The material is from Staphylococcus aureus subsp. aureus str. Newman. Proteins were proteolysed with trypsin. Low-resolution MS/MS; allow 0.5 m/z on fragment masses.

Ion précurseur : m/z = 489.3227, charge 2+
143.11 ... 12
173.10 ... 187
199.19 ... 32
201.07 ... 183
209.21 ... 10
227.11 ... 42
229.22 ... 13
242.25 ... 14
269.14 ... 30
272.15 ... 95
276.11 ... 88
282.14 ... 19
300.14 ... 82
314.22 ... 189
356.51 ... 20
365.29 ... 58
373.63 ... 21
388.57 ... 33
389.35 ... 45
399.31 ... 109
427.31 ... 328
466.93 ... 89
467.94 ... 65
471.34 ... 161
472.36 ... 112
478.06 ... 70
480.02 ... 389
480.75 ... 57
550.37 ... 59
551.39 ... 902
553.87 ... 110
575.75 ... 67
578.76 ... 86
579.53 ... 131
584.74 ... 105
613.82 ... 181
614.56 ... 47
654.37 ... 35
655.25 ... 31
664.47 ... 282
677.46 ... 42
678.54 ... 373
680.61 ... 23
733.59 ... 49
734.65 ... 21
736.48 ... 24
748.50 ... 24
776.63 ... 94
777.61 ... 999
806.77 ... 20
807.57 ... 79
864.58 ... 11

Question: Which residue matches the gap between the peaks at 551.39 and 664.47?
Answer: That is a gap of 113.08, so it matches leucine or isoleucine (L/I) (residue mass 113.08).

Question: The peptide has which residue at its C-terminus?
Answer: R, arginine.

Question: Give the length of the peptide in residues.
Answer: It has 9 residues.

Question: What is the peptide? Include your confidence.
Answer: TVILPIVGR[+10.0083]
Reliability: 98%

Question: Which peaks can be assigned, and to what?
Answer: 173.10 [a2], 201.07 [b2], 242.25 [y2], 276.11 [y5++], 314.22 [b3], 389.35 [y7++], 399.31 [a4], 427.31 [b4], 480.02 [p-H2O++], 551.39 [y5], 664.47 [y6], 736.48 [b7], 777.61 [y7]

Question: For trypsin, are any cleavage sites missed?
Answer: No, none.